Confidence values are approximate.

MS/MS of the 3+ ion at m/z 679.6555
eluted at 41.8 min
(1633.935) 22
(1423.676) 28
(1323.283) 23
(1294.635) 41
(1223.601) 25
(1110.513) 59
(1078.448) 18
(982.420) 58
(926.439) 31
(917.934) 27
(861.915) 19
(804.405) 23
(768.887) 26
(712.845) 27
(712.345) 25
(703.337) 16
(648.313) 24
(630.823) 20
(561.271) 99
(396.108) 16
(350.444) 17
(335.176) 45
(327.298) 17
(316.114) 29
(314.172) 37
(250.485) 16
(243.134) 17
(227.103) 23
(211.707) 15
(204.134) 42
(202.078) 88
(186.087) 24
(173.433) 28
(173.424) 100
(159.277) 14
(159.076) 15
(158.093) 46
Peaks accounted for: 204.134: y(2), 335.176: y(3), 561.271: y(5), 982.420: y(8), 1110.513: y(9), 1223.601: y(10), 1294.635: y(11), 1423.676: y(12), 712.345: y(12)^2, 768.887: y(13)^2, 804.405: y(14)^2, 861.915: y(15)^2, 926.439: y(16)^2, 186.087: b(2), 703.337: y(12)-H2O^2, 917.934: y(16)-NH3^2, 158.093: a(2), 227.103: int EP, 243.134: int IE, 314.172: int AIE, 316.114: int AED, 712.845: y(12)^2 M+1
Peptide: NAEDAIEALKEYEPEMGK [99%]
Modifications: none; Molecular formula: C87H137N21O33S; Precursor mass error: +1.9 ppm; Explained intensity: 64%; Backbone bonds with an ion: 12 of 17; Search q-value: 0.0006; Precursor neutral mass: 2035.945 Da; Residues whose order the peaks leave open: N1-A2, E11-E13, P14-E15, G17-K18

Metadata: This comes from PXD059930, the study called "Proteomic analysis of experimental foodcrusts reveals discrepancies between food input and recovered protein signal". The digestion used trypsin. MS2 spectra: HCD, acquired on Orbitrap Fusion.